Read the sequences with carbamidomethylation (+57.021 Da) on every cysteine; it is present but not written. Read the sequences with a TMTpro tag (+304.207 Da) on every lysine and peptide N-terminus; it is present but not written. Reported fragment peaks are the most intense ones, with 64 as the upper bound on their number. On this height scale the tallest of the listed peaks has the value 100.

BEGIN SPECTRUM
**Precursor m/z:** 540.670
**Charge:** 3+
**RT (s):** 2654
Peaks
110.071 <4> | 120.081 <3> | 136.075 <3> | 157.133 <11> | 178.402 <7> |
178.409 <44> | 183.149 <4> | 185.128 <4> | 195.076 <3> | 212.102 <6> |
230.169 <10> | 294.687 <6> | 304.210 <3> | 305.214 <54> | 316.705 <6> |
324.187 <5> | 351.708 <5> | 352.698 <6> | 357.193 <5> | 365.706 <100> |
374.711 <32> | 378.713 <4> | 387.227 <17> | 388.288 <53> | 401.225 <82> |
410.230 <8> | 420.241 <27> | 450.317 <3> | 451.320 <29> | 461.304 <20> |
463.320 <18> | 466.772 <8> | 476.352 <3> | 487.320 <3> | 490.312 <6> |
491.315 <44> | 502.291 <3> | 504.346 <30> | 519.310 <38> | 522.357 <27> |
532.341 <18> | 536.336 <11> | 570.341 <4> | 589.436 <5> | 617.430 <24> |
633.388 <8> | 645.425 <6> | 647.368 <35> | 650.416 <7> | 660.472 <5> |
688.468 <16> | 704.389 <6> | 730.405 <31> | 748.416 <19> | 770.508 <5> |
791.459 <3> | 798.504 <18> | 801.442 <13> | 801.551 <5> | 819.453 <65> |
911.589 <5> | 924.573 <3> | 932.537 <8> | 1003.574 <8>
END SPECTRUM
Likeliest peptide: not identified

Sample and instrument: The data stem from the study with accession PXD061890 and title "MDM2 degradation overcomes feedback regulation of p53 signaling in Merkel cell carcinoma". The analysed material came from Homo sapiens. Proteolysis was carried out with trypsin. Instrument: Orbitrap Fusion Lumos (fragmentation by HCD).